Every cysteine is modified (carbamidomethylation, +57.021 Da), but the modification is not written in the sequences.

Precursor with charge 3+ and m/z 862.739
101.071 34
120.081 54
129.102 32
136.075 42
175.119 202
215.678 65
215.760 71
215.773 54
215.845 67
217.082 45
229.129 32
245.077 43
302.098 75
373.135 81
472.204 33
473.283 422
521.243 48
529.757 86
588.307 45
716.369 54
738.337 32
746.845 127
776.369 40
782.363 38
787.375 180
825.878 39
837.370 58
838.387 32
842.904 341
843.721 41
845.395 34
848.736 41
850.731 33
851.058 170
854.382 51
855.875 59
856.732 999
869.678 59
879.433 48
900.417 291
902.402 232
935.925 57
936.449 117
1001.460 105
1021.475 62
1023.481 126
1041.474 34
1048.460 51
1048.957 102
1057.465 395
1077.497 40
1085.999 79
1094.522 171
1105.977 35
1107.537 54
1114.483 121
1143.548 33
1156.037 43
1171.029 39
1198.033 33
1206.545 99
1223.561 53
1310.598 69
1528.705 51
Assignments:
| m/z | ion |
|---|---|
| 175.119 | y1 |
| 473.283 | y4 |
| 588.307 | y5 |
| 716.369 | y6 |
| 879.433 | y7 |
| 936.449 | y8 |
| 1023.481 | y9 |
| 1094.522 | y10 |
| 1223.561 | y11 |
| 1310.598 | y12 |
| 1528.705 | y14 |
| 842.904 | y15^2 |
| 900.417 | y16^2 |
| 1021.475 | y18^2 |
| 1085.999 | y19^2 |
| 776.369 | y20^3 |
| 787.375 | b6 |
| 902.402 | b7 |
| 529.757 | b8^2 |
| 746.845 | b12^2 |
| 782.363 | b13^2 |
| 825.878 | b14^2 |
| 854.382 | b15^2 |
| 935.925 | b16^2 |
| 1057.465 | b18^2 |
| 1114.483 | b19^2 |
| 1171.029 | b20^2 |
| 1206.545 | b21^2 |
| 229.129 | y2-NH3 |
| 1077.497 | y10-NH3 |
| 1041.474 | b8-NH3 |
| 521.243 | b8-NH3^2 |
| 738.337 | b12-NH3^2 |
| 845.395 | b15-H2O^2 |
| 1048.460 | b18-H2O^2 |
| 1048.957 | b18-NH3^2 |
| 1105.977 | b19-NH3^2 |
| 1198.033 | b21-NH3^2 |
| 101.071 | a1 |
| 856.732 | parent-H2O^3 |
| 217.082 | internal SE |
| 245.077 | internal ED |
| 120.081 | imm F |
| 136.075 | imm Y |
Peptide call: QMRELEDRFASEASGYQDNIAR
Est. probability: 99%
PTMs: none | Monoisotopic mass: 2585.1929 Da | Explained intensity: 81% | Bond coverage: 18 of 21 | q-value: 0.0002 | Taxon: Homo sapiens

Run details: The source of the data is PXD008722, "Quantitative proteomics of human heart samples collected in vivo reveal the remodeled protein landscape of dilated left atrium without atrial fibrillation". Sample organism: Homo sapiens. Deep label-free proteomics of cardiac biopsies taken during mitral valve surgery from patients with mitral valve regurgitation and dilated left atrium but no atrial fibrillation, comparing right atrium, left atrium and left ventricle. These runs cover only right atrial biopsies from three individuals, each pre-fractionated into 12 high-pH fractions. Sample conditions: material: right atrium biopsy; clinical group: mitral valve regurgitation; fraction: 6. Cleavage enzyme: trypsin. How were the spectra acquired? On Q Exactive, using HCD.